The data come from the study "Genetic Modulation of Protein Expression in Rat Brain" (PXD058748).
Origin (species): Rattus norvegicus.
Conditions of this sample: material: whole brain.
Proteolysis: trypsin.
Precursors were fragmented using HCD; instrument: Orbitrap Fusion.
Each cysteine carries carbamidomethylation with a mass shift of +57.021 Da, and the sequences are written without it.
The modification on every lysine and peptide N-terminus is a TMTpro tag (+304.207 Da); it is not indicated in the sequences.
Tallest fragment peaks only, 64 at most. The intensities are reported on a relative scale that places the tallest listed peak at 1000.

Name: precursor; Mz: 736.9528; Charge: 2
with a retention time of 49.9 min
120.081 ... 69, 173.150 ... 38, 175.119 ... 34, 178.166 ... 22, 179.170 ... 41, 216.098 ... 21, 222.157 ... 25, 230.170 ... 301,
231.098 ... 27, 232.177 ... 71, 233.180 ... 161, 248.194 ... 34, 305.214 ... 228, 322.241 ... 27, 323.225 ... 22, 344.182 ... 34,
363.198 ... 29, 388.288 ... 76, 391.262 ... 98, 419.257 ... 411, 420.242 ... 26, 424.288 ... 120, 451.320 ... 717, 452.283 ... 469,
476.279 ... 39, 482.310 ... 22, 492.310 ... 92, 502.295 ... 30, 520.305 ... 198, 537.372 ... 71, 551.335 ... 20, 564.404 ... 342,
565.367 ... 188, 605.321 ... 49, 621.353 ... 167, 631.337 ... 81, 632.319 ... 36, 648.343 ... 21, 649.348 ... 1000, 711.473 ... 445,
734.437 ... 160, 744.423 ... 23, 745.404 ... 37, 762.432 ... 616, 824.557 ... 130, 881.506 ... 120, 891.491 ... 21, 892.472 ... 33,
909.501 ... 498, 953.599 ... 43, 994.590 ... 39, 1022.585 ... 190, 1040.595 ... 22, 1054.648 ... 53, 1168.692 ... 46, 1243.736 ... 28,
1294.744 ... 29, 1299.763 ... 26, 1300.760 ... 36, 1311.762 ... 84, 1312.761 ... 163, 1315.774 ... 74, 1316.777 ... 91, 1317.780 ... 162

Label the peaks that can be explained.
120.081 [imm(F)]; 231.098 [internal TE]; 305.214 [intact tag]; 344.182 [internal TEI]; 391.262 [a1]; 419.257 [b1]; 451.320 [y1]; 492.310 [a2]; 502.295 [b2-H2O]; 520.305 [b2]; 564.404 [y2]; 621.353 [a3]; 631.337 [b3-H2O]; 632.319 [b3-NH3]; 649.348 [b3]; 711.473 [y3]; 734.437 [a4]; 744.423 [b4-H2O]; 745.404 [b4-NH3]; 762.432 [b4]; 824.557 [y4]; 881.506 [a5]; 891.491 [b5-H2O]; 892.472 [b5-NH3]; 909.501 [b5]; 953.599 [y5]; 994.590 [a6]; 1022.585 [b6]; 1054.648 [y6]

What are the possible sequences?
NTEIFLK
Reliability: near certain, 99%

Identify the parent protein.
Dystonin (Dst, A0A8I5ZQD4), residues 3794 to 3800 (not unique: other genes encoding it, 1).

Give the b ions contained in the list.
b1, b2, b3, b4, b5 and b6.

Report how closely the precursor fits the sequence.
Theoretical m/z 736.9521; mass error +1.0 ppm.